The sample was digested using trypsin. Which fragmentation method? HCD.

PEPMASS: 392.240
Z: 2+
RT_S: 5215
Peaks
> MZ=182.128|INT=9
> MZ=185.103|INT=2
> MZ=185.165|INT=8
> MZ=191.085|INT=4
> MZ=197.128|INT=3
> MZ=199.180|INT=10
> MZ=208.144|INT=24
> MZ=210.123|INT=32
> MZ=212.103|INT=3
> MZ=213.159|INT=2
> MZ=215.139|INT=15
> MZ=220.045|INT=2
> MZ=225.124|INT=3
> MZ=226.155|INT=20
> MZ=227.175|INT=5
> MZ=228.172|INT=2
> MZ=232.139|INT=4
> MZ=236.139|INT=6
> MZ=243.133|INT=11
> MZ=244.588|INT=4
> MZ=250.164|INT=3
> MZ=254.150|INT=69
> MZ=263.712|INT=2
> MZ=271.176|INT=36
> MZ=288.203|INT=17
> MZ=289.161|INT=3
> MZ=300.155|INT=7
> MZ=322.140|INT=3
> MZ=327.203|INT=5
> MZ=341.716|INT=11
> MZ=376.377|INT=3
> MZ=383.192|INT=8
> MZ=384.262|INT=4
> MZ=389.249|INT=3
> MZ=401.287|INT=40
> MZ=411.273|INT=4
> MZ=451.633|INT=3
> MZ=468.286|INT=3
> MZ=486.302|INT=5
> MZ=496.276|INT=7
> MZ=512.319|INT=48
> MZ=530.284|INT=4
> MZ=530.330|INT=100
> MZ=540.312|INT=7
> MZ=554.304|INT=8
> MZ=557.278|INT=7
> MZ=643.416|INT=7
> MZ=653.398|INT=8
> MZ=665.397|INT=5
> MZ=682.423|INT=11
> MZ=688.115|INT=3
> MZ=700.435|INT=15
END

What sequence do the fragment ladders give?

Neutral precursor mass: 782.465 Da, from m/z 392.240 at charge 2+.

The y ions, taken from the C-terminus, build up from water plus a proton (19.018):
y2 288.203: +269.185 = a gap that may be L/I + R (this step gives no order)
y3 401.287: +113.084 = L/I
y4 530.330: +129.043 = E
y5 643.416: +113.086 = L/I
y6 700.435: +57.019 = G
End of the y ladder to MH+: 83.04 = T(-18.01)

Beginning at a proton (1.007), read the b ions from the N-terminus:
b 254.150: +253.143 = a gap that may be P + R (this step gives no order)
b 383.192: +129.042 = E
b 496.276: +113.084 = L/I
Step from the final b ion to the whole peptide (MH+ - H2O): 269.19 = a gap that may be L/I + R (this step gives no order)

Together the steps give T(-h2o)GLEL[gap 269.185], with each open stretch written as its mass. Mass does not tell L from I, so L stands for either.

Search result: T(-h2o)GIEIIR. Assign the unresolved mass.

- IR: calculated 269.185, observed 269.185
The whole peptide comes to 782.465 Da, against 782.465 measured.

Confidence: 0.85
Ions assigned:
  288.203 y2 +IR
  401.287 y3 +I
  530.330 y4 +E
  643.416 y5 +I
  700.435 y6 +G
  254.150 b3 +T(-h2o)GI
  383.192 b4 +E
  496.276 b5 +I
  271.176 y2-NH3
  384.262 y3-NH3
  512.319 y4-H2O
  682.423 y6-H2O
  341.716 y6-H2O 2+
  236.139 b3-H2O
  226.155 a3
  199.180 internal-II-CO
  215.139 internal-IE-CO
  225.124 internal-IE-H2O
  227.175 internal-II
  243.133 internal-IE
  300.155 internal-GIE